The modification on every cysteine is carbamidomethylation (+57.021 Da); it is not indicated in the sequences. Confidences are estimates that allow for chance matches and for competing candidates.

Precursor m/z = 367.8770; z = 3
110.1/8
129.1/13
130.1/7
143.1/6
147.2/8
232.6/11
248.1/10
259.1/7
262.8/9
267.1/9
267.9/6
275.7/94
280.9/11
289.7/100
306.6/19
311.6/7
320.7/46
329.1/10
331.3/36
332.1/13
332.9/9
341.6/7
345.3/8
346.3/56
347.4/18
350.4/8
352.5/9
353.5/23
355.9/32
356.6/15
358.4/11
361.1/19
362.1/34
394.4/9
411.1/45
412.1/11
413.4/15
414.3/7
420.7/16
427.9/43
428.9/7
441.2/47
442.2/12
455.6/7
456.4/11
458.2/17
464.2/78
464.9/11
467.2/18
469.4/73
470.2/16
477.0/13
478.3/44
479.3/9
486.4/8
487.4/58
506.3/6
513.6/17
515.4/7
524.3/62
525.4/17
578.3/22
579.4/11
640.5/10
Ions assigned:
147.2,y1
248.1,y2
411.1,y3
524.3,y4
262.8,y4 2+
331.3,y5 2+
259.1,y6 3+
441.2,b4
578.3,b5
289.7,b5 2+
346.3,b6 2+
427.9,b7 2+
478.3,b8 2+
129.1,y1-H2O
506.3,y4-H2O
362.1,prec-H2O 3+
110.1,immonium H
412.1,y3 M+1
442.2,b4 M+1
525.4,y4 M+1
579.4,b5 M+1
Assignment: NRGIHLYTK (very strong)
PTMs: none
Calculated monoisotopic mass: 1100.6091 Da
Precursor mass error: +0.1 ppm
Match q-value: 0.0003
Species: Bacillus subtilis
Precursor neutral mass: 1100.609 Da
Residues the ladder does not order: N1-G3

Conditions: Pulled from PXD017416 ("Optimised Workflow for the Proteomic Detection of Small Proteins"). The sample material stems from Bacillus subtilis subsp. subtilis str. 168. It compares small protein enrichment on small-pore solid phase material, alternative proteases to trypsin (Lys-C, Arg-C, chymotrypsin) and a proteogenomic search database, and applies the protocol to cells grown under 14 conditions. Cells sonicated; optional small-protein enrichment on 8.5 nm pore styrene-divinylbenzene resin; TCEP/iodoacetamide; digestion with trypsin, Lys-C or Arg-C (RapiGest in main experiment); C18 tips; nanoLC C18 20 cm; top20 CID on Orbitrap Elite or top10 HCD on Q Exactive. Cleaved with trypsin. Spectra were acquired by CID fragmentation. Fragments were measured at unit resolution, so match them within 0.5 m/z.